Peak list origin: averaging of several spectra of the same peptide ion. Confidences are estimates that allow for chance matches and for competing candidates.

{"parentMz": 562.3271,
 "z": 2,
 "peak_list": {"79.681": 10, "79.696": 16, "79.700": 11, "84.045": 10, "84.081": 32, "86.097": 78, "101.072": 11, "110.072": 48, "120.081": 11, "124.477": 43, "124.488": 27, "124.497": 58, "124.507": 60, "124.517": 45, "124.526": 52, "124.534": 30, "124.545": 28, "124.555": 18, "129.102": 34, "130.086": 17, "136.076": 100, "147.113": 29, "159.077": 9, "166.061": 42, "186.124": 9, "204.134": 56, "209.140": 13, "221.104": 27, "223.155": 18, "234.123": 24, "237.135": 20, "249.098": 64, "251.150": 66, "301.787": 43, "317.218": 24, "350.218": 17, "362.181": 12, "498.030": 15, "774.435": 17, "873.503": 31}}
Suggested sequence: IHVTEQVIGK
Certainty: confident
Mods: none
Explained intensity: 39%
Bond coverage: 5 of 9
Protein match: T-protein (tyrA, P07023)
Position in protein: 152-161
Protein's organism: Escherichia coli
Fragment ions: {"y1": 147.113, "y2": 204.134, "y3": 317.218, "y7": 774.435, "y8": 873.503, "b2": 251.150, "b3": 350.218, "y1-H2O": 129.102, "y1-NH3": 130.086, "y2-H2O": 186.124, "a2": 223.155, "immonium E-H2O": 84.045, "immonium K-NH3": 84.081, "immonium L/I": 86.097, "immonium Q": 101.072, "immonium H": 110.072}

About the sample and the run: Species: Escherichia coli. The fragments were produced by HCD.